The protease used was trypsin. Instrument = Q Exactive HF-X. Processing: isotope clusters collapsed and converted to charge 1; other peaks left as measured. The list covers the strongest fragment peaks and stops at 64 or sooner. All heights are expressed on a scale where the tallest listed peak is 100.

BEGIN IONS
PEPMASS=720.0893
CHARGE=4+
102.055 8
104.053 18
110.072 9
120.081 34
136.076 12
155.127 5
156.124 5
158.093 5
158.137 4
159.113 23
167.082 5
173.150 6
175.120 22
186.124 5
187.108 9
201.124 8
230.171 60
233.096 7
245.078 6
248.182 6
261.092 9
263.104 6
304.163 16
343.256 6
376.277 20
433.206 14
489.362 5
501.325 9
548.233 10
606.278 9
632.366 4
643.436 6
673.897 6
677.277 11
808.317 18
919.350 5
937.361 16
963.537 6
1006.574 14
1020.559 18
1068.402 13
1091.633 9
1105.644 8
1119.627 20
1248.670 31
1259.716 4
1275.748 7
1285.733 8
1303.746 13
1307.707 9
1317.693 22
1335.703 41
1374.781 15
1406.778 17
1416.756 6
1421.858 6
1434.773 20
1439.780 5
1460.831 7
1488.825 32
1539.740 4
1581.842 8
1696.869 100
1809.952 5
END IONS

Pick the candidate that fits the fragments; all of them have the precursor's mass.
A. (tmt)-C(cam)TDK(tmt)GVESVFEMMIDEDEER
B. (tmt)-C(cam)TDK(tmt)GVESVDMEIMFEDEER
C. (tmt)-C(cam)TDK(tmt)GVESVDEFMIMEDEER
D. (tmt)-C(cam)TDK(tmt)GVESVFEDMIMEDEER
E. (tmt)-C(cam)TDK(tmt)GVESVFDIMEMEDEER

Candidate E. Matched b and y ions stand at 13 for A, 12 for B, 13 for C, 14 for D and 18 for E.

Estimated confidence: very strong, 99%
Labelled peaks: 102.055 imm(E), 104.053 imm(M), 120.081 imm(F), 158.093 y1-NH3, 159.113 internal-SV-CO, 175.120 y1, 187.108 internal-SV, 230.171 cleaved tag, 233.096 internal-ME-CO, 245.078 internal-ED, 261.092 internal-ME, 263.104 internal-FD, 304.163 y2, 433.206 y3, 548.233 y4, 606.278 b3, 677.277 y5, 808.317 y6, 919.350 y7-H2O, 937.361 y7, 963.537 b4, 1020.559 b5, 1068.402 y8, 1091.633 a6, 1119.627 b6, 1248.670 b7, 1307.707 a8, 1317.693 b8-H2O, 1335.703 b8, 1406.778 a9, 1416.756 b9-H2O, 1434.773 b9, 1581.842 b10, 1696.869 b11, 1809.952 b12